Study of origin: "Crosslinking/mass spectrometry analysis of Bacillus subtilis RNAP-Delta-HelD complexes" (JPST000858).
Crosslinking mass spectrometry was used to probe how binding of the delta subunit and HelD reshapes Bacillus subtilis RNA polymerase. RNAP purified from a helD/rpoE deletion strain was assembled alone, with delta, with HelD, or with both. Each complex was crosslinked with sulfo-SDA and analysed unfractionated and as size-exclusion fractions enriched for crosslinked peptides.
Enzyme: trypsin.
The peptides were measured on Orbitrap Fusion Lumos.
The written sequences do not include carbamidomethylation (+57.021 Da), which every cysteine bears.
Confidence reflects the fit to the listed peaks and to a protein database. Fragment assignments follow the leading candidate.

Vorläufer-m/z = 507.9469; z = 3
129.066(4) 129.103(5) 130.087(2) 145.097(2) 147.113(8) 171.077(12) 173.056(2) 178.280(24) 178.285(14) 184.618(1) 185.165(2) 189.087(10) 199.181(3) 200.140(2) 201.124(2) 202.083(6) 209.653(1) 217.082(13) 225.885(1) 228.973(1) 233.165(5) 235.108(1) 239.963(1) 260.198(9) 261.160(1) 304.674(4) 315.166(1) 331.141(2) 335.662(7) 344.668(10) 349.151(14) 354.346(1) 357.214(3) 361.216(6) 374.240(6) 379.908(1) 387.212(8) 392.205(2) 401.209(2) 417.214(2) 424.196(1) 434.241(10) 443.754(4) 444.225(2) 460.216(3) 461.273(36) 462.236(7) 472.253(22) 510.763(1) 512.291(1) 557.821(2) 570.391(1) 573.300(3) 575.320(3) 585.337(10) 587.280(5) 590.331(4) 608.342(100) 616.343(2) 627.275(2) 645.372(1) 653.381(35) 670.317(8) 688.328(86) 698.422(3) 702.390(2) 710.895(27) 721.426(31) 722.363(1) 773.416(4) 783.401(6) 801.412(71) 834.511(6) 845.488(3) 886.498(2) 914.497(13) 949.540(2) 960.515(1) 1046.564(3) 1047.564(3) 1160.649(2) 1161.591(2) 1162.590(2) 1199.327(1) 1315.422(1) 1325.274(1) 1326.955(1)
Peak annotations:
y1+	147.113
y2+	260.198
y3+	374.240
y4+	461.273
y5+	608.342
y5++	304.674
y6+	721.426
y6++	361.216
y7+	834.511
y8+	949.540
y11++	653.381
y12++	710.895
b2+	217.082
b4+	460.216
b5+	573.300
b6+	688.328
b6++	344.668
b7+	801.412
b7++	401.209
b8+	914.497
y1-H2O+	129.103
y1-NH3+	130.087
y3-NH3+	357.214
y5-H2O+	590.331
b6-H2O+	670.317
b6-H2O++	335.662
b7-H2O+	783.401
b7-H2O++	392.205
a2+	189.087
a7+	773.416
a8+	886.498
internal-SN	202.083
internal-LF-CO	233.165
internal-FS	235.108
internal-LF	261.160
internal-SNI	315.166
internal-FSN-H2O	331.141
internal-FSN	349.151
internal-LFSN	462.236
internal-DSRI	472.253
Interpretation: TDSRIDILFSNIK
Probability correct: 99%
Mods: none | Formula: C67H112N18O22 | Error: -0.6 ppm | Measured neutral mass: 1520.819 Da